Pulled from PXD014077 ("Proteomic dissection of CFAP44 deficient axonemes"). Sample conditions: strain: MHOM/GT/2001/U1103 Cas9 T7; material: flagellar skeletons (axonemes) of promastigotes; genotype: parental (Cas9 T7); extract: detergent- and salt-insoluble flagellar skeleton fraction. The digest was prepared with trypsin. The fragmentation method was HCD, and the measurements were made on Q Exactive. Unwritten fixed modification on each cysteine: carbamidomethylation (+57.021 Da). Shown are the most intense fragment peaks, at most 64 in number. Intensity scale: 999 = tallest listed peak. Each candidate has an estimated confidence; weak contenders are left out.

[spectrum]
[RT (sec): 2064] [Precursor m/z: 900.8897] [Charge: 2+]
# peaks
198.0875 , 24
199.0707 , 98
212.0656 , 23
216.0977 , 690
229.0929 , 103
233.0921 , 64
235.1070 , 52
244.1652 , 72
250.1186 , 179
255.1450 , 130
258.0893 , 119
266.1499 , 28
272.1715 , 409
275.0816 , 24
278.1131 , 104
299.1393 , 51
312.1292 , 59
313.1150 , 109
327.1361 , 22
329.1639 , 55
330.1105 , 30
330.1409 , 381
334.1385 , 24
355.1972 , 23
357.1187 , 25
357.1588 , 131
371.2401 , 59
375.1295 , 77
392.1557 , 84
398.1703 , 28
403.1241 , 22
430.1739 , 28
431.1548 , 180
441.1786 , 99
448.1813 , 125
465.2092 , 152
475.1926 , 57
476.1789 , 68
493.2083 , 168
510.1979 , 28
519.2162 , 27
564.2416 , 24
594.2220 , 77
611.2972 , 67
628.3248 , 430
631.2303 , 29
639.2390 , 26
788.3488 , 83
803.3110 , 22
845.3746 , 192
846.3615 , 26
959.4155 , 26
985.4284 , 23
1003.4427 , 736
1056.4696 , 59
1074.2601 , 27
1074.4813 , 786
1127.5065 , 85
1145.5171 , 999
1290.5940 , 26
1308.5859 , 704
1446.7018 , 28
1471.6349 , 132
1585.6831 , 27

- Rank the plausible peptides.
  TNNYYAATGGCPCVPR
Estimated probability: 99%

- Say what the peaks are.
  b2-H2O 198.0875
b2-NH3 199.0707
b2 216.0977
int NN 229.0929
int YA 235.1070
int NY-CO 250.1186
y2-NH3 255.1450
int CP 258.0893
y2 272.1715
int GGC 275.0816
int NY 278.1131
int YY-CO 299.1393
b3-H2O 312.1292
b3-NH3 313.1150
int YY 327.1361
b3 330.1409
int PCV 357.1588
y3 371.2401
int NNY 392.1557
int YYA 398.1703
int NYY 441.1786
a4 465.2092
b4-H2O 475.1926
b4-NH3 476.1789
b4 493.2083
y5-NH3 611.2972
y5 628.3248
b5-NH3 639.2390
y6 788.3488
y7 845.3746
y9-H2O 985.4284
y9 1003.4427
y10-H2O 1056.4696
y10 1074.4813
y11-H2O 1127.5065
y11 1145.5171
y12 1308.5859
y13 1471.6349
y14 1585.6831

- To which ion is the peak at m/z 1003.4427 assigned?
  The peak at m/z 1003.4427 is the ion y9, which here means the last 9 residues (TGGCPCVPR), charge 1+.

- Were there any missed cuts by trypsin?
  Count: 0.

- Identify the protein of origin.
  Uncharacterized protein (LMXM_30_1670, E9B1W7), residues 65 to 80.